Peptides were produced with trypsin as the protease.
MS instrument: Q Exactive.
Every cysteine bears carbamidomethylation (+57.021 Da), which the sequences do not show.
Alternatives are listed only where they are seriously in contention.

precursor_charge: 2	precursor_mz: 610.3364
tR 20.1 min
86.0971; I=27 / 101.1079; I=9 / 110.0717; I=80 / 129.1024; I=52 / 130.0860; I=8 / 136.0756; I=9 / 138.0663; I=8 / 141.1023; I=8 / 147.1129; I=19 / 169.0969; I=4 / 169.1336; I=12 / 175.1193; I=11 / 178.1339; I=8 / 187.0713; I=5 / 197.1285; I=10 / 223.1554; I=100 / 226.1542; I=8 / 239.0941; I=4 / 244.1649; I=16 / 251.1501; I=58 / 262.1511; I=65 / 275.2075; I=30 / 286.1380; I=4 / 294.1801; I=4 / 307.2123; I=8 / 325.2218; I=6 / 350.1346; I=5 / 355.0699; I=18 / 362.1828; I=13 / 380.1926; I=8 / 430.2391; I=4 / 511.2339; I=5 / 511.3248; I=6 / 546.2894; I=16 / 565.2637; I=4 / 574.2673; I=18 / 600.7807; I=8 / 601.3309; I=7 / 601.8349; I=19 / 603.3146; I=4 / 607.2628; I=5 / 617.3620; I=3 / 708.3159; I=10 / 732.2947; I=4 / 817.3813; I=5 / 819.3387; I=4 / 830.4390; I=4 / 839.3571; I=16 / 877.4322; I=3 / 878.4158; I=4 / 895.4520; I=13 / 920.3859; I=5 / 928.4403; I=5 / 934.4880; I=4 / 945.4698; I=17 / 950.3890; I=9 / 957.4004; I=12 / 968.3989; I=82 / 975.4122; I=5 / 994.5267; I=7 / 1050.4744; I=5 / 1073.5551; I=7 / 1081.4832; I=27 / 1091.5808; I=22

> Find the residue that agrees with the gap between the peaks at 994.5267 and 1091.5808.
A residue mass of 97.0528, that of proline (P), matches the observed gap of 97.0541.

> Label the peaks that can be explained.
{"86.0971": "L/I immonium", "101.1079": "a1", "129.1024": "y1-H2O", "130.0860": "y1-NH3", "136.0756": "Y immonium", "147.1129": "y1", "226.1542": "b2", "275.2075": "y2", "307.2123": "b3-H2O", "325.2218": "b3", "546.2894": "y9 2+", "601.3309": "p-H2O 2+", "603.3146": "b5", "617.3620": "y5", "830.4390": "b7", "877.4322": "y7-H2O", "878.4158": "y7-NH3", "895.4520": "y7", "928.4403": "b8-NH3", "945.4698": "b8", "994.5267": "y8", "1073.5551": "b9", "1091.5808": "y9"}

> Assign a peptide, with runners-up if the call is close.
KPVYDLNDKK
How sure: firm

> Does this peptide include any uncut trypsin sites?
1 skipped, after K9.

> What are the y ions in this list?
y1, y2, y5, y7, y8 and y9.

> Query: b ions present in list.
b2, b3, b5, b7, b8 and b9.